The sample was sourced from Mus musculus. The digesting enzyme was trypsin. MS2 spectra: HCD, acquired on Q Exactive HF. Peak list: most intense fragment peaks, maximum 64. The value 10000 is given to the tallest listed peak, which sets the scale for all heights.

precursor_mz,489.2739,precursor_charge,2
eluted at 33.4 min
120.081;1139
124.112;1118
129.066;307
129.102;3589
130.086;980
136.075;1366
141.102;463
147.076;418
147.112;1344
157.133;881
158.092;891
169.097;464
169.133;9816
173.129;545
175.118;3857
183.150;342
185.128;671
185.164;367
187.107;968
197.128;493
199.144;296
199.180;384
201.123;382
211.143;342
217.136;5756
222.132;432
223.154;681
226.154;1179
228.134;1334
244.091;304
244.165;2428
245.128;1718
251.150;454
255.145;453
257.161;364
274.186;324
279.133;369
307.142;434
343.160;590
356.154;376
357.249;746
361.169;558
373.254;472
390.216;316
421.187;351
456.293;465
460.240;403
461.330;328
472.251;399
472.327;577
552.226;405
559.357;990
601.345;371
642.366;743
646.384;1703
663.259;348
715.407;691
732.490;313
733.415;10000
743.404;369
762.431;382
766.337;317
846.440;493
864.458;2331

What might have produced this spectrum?
LMSSSVVVR
Reliability: very high
Other contenders: none in contention

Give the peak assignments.
y1	175.118
y2	274.186
y3	373.254
y4	472.327
y5	559.357
y6	646.384
y7	733.415
y8	864.458
b2	245.128
y1-NH3	158.092
y2-NH3	257.161
y7-H2O	715.407
y8-H2O	846.440
a2	217.136
SV-H2O internal	169.097
SV internal	187.107
VV internal	199.144
SSSV internal	361.169